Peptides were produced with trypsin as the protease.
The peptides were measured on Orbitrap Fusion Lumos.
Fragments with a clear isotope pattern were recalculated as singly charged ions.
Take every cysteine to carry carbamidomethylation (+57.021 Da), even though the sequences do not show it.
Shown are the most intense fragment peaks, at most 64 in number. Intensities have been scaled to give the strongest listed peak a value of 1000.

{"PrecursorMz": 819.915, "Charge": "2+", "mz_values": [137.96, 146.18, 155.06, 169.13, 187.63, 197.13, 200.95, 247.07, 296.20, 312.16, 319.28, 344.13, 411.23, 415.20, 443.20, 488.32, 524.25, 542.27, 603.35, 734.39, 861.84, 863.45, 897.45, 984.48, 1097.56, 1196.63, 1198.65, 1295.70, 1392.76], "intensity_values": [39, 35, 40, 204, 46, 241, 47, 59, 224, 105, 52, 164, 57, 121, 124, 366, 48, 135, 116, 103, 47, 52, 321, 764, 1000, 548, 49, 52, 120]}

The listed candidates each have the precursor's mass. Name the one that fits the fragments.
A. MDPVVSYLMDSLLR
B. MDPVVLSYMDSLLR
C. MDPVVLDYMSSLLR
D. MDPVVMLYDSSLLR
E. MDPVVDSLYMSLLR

Candidate B. Matched b and y ions: 11 for A, 13 for B, 10 for C, 9 for D and 9 for E.

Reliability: confident, 99%
Marked peaks: 488.32 is y4; 603.35 is y5 +D; 734.39 is y6 +M; 897.45 is y7 +Y; 984.48 is y8 +S; 1097.56 is y9 +L; 1196.63 is y10 +V; 1295.70 is y11 +V; 1392.76 is y12 +P; 247.07 is b2 +MD; 344.13 is b3 +P; 443.20 is b4 +V; 542.27 is b5 +V; 524.25 is b5-H2O; 415.20 is a4; 169.13 is int PV-CO; 197.13 is int PV; 296.20 is int PVV; 312.16 is int DPV; 411.23 is int DPVV